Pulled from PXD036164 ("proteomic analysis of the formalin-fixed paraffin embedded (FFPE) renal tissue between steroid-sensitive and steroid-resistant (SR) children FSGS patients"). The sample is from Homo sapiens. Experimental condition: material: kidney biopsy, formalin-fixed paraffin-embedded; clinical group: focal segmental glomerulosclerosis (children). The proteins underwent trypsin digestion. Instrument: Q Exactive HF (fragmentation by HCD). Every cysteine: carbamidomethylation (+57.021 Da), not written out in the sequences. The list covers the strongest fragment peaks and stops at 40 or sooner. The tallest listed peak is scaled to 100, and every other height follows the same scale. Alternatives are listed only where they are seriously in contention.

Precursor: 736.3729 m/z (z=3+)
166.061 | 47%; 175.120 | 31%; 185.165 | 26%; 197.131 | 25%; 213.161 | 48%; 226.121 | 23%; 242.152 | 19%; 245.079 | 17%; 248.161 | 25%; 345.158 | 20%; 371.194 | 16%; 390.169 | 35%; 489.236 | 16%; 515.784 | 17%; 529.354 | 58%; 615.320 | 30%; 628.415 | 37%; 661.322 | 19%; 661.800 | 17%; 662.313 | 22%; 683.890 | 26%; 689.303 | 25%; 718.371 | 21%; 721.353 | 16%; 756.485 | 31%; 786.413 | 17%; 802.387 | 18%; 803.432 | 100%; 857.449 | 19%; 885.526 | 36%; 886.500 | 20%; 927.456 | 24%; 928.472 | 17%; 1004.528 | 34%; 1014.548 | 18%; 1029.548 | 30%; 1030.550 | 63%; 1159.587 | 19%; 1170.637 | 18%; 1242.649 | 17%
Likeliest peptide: [Formyl]-HIDSAHLYNNEEQVGLAIR - fairly confident
Chemical formula: C95H147N29O32
Intensity explained: 33%
Bond coverage: 10 of 18
Annotated peaks: 166.06 is b1, 175.12 is y1, 242.15 is internal-GLA, 345.16 is b6(2+), 529.35 is y5, 628.42 is y6, 661.80 is b11(2+), 689.30 is b6, 756.49 is y7, 802.39 is b7, 885.53 is y8, 1014.55 is y9, 1242.65 is y11